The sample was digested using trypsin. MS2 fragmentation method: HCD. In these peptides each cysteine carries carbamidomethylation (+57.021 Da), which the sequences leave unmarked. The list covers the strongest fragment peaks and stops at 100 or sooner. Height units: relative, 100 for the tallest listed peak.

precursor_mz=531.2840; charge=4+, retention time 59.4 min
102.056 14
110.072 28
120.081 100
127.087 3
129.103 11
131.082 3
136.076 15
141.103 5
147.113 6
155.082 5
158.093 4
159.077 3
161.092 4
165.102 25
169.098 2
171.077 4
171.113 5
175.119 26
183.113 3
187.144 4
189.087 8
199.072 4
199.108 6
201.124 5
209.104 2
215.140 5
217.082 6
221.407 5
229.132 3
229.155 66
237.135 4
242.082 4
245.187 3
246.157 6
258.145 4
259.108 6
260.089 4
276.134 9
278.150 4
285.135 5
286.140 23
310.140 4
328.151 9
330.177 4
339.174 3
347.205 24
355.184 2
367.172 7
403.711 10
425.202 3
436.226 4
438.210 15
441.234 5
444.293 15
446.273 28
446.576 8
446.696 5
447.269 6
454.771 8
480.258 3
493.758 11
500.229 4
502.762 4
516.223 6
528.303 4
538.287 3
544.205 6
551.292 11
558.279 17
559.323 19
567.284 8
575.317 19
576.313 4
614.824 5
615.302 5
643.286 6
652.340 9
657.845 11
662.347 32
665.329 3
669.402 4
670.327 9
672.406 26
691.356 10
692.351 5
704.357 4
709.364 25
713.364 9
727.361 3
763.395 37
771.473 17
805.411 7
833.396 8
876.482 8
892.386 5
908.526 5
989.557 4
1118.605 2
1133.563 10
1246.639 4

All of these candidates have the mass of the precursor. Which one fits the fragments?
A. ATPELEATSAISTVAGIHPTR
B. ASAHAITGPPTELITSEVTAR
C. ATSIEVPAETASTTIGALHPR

B, ASAHAITGPPTELITSEVTAR. Matches among the b and y ions: 2 for A, 22 for B and 1 for C.

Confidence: 99%
Peak assignments: 175.119 (y(1)); 246.157 (y(2)); 347.205 (y(3)); 446.273 (y(4)); 575.317 (y(5)); 662.347 (y(6)); 763.395 (y(7)); 876.482 (y(8)); 989.557 (y(9)); 1118.605 (y(10)); 159.077 (b(2)); 367.172 (b(4)); 438.210 (b(5)); 551.292 (b(6)); 652.340 (b(7)); 709.364 (b(8)); 355.184 (b(8) 2+); 403.711 (b(9) 2+); 502.762 (b(11) 2+); 1133.563 (b(12)); 567.284 (b(12) 2+); 1246.639 (b(13)); 158.093 (y(1)-NH3); 229.132 (y(2)-NH3); 330.177 (y(3)-NH3); 165.102 (y(3)-H2O 2+); 691.356 (b(8)-H2O); 493.758 (b(11)-H2O 2+); 614.824 (b(13)-H2O 2+); 131.082 (a(2)); 127.087 (int. GP-CO); 155.082 (int. GP); 161.092 (int. TS-CO); 171.077 (int. TS-H2O); 171.113 (int. PT-CO); 183.113 (int. VT-H2O); 187.144 (int. IT-CO); 189.087 (int. TS); 199.072 (int. SE-H2O); 199.108 (int. PT); 201.124 (int. VT); 209.104 (int. AH); 215.140 (int. IT); 217.082 (int. SE); 310.140 (int. PTE-H2O); 328.151 (int. PTE); 425.202 (int. PPTE); 441.234 (int. PTEL); 538.287 (int. PPTEL); 102.056 (E immonium); 110.072 (H immonium)